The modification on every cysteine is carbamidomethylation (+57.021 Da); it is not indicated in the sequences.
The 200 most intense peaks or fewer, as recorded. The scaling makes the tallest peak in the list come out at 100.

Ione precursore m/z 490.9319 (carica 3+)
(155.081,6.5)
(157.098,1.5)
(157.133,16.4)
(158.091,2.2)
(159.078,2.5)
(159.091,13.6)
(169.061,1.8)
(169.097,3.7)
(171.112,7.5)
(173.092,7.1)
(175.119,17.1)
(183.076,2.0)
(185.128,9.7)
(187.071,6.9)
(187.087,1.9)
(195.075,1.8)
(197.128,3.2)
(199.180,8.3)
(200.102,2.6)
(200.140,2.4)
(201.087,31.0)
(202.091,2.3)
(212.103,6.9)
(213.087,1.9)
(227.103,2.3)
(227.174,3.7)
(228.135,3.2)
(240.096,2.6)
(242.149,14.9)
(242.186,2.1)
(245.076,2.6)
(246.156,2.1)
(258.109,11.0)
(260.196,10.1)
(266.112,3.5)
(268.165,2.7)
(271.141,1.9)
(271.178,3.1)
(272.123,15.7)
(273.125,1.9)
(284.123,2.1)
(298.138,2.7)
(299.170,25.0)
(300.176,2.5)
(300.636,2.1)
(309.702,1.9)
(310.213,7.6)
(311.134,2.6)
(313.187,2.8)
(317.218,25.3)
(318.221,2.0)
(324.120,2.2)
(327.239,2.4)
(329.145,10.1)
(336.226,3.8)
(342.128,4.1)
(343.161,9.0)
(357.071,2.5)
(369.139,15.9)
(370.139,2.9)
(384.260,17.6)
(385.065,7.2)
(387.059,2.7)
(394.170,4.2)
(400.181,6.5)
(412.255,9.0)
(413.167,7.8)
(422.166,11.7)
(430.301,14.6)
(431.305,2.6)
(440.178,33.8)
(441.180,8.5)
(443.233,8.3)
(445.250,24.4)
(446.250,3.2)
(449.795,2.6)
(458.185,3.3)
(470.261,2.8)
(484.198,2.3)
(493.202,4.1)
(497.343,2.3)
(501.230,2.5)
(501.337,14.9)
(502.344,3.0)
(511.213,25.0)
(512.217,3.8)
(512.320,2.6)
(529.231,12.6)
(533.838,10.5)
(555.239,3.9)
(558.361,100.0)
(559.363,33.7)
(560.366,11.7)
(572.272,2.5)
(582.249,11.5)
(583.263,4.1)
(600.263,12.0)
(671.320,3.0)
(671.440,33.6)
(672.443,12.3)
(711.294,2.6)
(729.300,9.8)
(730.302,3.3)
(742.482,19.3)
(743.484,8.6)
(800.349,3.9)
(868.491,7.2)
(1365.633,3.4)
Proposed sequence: EGAEAAAEALGALGIK - 99%
Mods: none
Calculated mass: 1469.7726 Da
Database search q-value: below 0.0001
Protein: Sarcosine oxidase, alpha subunit family (SPO1746, Q5LSM1)
Protein's organism: Ruegeria pomeroyi
Residues the ladder does not order: E1-G2, E4-A5, I15-K16
Peaks accounted for: 260.20 -> y2+, 317.22 -> y3+, 430.30 -> y4+, 501.34 -> y5+, 558.36 -> y6+, 671.44 -> y7+, 336.23 -> y7++, 742.48 -> y8+, 187.07 -> b2+, 258.11 -> b3+, 458.19 -> b5+, 529.23 -> b6+, 600.26 -> b7+, 729.30 -> b8+, 800.35 -> b9+, 242.19 -> y2-H2O+, 169.06 -> b2-H2O+, 240.10 -> b3-H2O+, 369.14 -> b4-H2O+, 440.18 -> b5-H2O+, 511.21 -> b6-H2O+, 582.25 -> b7-H2O+, 711.29 -> b8-H2O+, 159.08 -> a2+, 501.23 -> a6+, 157.13 -> internal AL-CO, 171.11 -> internal LG, 173.09 -> internal AE-CO, 183.08 -> internal AE-H2O, 185.13 -> internal AL, 201.09 -> internal AE, 242.15 -> internal ALG, 272.12 -> internal AEA, 299.17 -> internal GALG, 313.19 -> internal ALGA, 329.15 -> internal GAEA, 343.16 -> internal AEAA, 202.09 -> internal AE M+1, 273.13 -> internal AEA M+1, 300.18 -> internal GALG M+1, 318.22 -> y3+ M+1, 370.14 -> b4-H2O+ M+1, 431.31 -> y4+ M+1, 441.18 -> b5-H2O+ M+1, 502.34 -> y5+ M+1, 512.22 -> b6-H2O+ M+1, 559.36 -> y6+ M+1, 560.37 -> y6+ M+2, 672.44 -> y7+ M+1, 730.30 -> b8+ M+1, 743.48 -> y8+ M+1

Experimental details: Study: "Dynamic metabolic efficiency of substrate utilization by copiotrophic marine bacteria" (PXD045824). Organisms in this study: Alteromonas macleodii and Ruegeria pomeroyi DSS-3. Conditions of this sample: strain: DSS-3; material: cells; medium: acetate. The proteins underwent trypsin digestion. For these measurements the instrument was Orbitrap Fusion.